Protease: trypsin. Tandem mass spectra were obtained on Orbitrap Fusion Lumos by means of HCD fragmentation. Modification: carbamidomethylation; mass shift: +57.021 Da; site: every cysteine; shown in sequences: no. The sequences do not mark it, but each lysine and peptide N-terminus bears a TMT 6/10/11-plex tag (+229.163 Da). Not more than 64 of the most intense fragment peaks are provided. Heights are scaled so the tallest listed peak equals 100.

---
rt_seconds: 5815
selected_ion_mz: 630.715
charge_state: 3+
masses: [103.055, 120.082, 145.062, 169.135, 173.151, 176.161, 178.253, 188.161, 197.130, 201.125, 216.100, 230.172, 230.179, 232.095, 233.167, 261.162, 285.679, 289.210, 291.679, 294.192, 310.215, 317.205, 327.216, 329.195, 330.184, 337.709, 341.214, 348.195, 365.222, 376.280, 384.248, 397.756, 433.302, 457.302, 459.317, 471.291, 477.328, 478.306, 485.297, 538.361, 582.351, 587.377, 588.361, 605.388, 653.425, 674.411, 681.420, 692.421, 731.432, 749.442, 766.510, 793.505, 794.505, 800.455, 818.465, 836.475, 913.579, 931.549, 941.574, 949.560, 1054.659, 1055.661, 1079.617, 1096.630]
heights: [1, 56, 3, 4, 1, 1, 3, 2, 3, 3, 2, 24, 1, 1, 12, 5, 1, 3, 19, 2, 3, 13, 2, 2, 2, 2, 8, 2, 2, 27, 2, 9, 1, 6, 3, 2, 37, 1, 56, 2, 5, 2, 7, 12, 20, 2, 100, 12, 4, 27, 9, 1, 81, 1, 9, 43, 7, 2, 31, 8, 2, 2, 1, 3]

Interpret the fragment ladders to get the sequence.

Precursor neutral mass is 1889.123 Da (m/z 630.715, charge state 3+).

We read the y series from the C-terminus, starting from water plus a proton (19.018):
y1 376.280: +357.262 = K(+229.16)
y2 477.328: +101.048 = T
y3 605.388: +128.060 = Q
y4 692.421: +87.033 = S
y5 749.442: +57.021 = G
y6 836.475: +87.033 = S
y7 949.560: +113.085 = L/I
y8 1096.630: +147.070 = F
Intact peptide (MH+) less the final y ion: 793.50 = an open gap

The b-ion series, read from the N-terminus, with a start of 1.007 (one proton):
b1 317.205: +316.198 = S with the terminal +229.16
b3 485.297: +168.092 = maybe A + P; order not shown
b4 582.351: +97.054 = P
b5 681.420: +99.069 = V
b6 794.505: +113.085 = L/I
b7 941.574: +147.069 = F
b8 1054.659: +113.085 = L/I

Reading, N- to C-terminus: S<168.092>PVLFLSGSQTK (unresolved stretches are given as masses). L stands for leucine or isoleucine, which have the same mass.

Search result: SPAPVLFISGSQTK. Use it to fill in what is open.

168.092 Da is PA, whose residues add up to 168.090.
The peptide's calculated mass is 1889.103 Da.

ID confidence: 0.99
Peak identities: b5 (681.42), b6 (794.51), b3 (485.30), imm(F) (120.08), y6 (836.48), y2 (477.33), b7 (941.57), y5 (749.44), y1 (376.28), whole tag (230.17), a5 (653.43), b1 (317.21), y4 (692.42), internal LF-CO (233.17), y3 (605.39), a6 (766.51), y6-H2O (818.47), y7 (949.56), a7 (913.58), y3-NH3 (588.36), a3 (457.30), internal LF (261.16), b4 (582.35), y5-H2O (731.43), internal PV-CO (169.14), y2-H2O (459.32), internal IS (201.13), internal SG (145.06), internal PVL (310.22), y8 (1096.63), internal PV (197.13), a1 (289.21), y3-H2O (587.38), y3-H2O 2+ (294.19), y4-H2O (674.41), internal SQ (216.10), internal PAPV (365.22), y7-H2O (931.55), internal FIS (348.20), b8 iso1 (1055.66), b8 (1054.66), internal FIS-H2O (330.18), y4-H2O 2+ (337.71), internal SGS (232.10), internal PAPVL (478.31)